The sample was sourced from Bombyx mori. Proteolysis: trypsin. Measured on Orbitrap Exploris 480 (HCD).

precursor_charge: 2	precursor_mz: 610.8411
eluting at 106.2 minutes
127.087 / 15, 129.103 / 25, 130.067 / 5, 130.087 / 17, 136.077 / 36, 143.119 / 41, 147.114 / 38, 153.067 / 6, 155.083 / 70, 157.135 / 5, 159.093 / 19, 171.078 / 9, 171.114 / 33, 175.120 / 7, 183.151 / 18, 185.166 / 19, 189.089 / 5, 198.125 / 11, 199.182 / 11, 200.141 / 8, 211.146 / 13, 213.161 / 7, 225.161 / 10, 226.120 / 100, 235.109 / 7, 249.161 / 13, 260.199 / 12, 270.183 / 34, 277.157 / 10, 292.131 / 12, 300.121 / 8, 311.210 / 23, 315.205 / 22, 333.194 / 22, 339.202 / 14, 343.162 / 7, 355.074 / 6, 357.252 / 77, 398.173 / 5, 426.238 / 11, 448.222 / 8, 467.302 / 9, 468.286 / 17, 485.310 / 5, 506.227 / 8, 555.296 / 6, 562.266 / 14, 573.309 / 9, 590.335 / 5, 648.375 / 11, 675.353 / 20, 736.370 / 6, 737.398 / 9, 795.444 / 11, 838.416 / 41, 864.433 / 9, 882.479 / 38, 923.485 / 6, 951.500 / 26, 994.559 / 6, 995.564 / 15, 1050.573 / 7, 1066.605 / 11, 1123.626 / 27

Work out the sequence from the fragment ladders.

The uncharged mass of the precursor at m/z 610.8411 (2+) is 1219.668 Da.

Stepping through the y ions from the C-terminus, beginning from water plus a proton (19.018):
y1 147.114: +128.096 = K
y2 333.194: +186.080 = W
y3 448.222: +115.028 = D
y4 562.266: +114.044 = N
y5 675.353: +113.087 = L/I
y6 838.416: +163.063 = Y
y7 951.500: +113.084 = L/I
y8 1050.573: +99.073 = V
Last y -> MH+ (whole peptide): 170.10 = tentatively A + V, or G + L/I, order unknown

From the N-terminus, the b series, with one proton (1.007) as its origin:
b2 171.114: +170.107 = tentatively A + V, or G + L/I, order unknown
b3 270.183: +99.069 = V

Combined: {170.107}VLYLNDWK. These steps give only the mass of each gap. Read L as L or I.

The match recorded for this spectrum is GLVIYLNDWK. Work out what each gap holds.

GL accounts for the 170.107 gap (calc. 170.106).
Total: 1219.660 Da calculated, 1219.668 Da from the precursor.

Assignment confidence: almost certain, 99%
Annotated peaks:
129.10	y1-H2O
130.09	y1-NH3
136.08	Y immonium
143.12	a2
147.11	y1
159.09	W immonium
171.11	b2
270.18	b3
333.19	y2
343.16	internal LND
448.22	y3
506.23	internal YLND
562.27	y4
675.35	y5
838.42	y6
951.50	y7
1050.57	y8